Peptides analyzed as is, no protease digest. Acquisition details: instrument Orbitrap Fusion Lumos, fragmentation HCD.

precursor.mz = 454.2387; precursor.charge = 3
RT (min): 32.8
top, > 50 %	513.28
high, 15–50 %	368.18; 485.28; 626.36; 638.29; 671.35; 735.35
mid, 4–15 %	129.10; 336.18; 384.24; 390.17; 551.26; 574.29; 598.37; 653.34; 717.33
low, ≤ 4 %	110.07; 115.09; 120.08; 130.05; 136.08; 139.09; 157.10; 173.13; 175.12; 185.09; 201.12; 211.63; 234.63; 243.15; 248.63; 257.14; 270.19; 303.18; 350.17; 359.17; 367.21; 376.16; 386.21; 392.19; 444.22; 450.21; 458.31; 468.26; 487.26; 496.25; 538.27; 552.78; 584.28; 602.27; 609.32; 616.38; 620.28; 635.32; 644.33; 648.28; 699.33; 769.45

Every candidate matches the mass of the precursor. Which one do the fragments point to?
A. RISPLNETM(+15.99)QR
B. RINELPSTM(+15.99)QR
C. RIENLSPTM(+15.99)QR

RINELPSTM(+15.99)QR, listed as B.

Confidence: 0.99
Fragment ions:
ion	m/z
internal-PS-CO	157.10
y1	175.12
internal-PS	185.09
b4-NH3++	248.63
b4++	257.14
b2	270.19
y2	303.18
y6-CH4SO++	336.18
y6-H2O++	359.17
b3-NH3	367.21
y6++	368.18
b3	384.24
y3-CH4SO	386.21
y3	450.21
a4	485.28
y4-CH4SO	487.26
b4-NH3	496.25
b4	513.28
y4	551.26
y5-CH4SO	574.29
a5	598.37
y5-H2O	620.28
b5	626.36
y5	638.29
y6-CH4SO	671.35
y6-H2O	717.33
y6	735.35